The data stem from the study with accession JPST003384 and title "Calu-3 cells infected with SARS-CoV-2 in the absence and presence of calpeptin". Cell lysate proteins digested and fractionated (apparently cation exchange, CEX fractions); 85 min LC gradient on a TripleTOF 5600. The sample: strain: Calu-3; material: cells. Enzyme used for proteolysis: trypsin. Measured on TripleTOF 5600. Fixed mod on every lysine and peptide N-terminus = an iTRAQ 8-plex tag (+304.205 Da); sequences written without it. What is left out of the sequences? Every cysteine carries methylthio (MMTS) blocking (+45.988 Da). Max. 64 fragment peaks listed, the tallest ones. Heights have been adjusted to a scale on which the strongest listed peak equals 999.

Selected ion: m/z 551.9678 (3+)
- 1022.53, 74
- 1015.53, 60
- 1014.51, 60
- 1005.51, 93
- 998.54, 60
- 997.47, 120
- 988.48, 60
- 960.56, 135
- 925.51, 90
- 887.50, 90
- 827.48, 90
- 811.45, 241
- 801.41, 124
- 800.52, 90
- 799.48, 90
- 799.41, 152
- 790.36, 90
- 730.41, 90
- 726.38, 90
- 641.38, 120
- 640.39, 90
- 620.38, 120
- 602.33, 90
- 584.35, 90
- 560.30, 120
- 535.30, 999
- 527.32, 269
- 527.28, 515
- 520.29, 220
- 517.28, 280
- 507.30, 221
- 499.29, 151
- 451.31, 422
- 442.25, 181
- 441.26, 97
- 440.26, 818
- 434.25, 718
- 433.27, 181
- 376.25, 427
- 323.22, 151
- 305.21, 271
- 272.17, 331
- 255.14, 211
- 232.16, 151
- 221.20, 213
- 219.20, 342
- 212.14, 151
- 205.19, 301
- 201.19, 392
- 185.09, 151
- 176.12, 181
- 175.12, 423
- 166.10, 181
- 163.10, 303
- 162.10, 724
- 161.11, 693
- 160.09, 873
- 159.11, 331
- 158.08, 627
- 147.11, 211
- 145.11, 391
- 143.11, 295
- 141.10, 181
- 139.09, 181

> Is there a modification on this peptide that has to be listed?
No, none to report.

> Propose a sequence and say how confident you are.
1) ETPPNGNLSPAPR (prob. 0.99)

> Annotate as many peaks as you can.
y1 (175.12), y2 (272.17), y4 (440.26), y5 (527.28), y6 (640.39), y8 (811.45), y10 (1022.53), y11++ (560.30), b1 (434.25), b2 (535.30), b7 (1014.51), y10-NH3 (1005.51), b2-H2O (517.28), b7-NH3 (997.47), a2 (507.30), intact tag (305.21)

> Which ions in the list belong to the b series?
b1, b2 and b7.

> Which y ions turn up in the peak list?
y1, y2, y4, y5, y6, y8, y10 and y11.

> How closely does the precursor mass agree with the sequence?
By calculation the m/z is 551.9669, which means an error of +1.6 ppm.

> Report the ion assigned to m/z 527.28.
That's y5 at m/z 527.28, in other words the last 5 residues (SPAPR), charge 1+.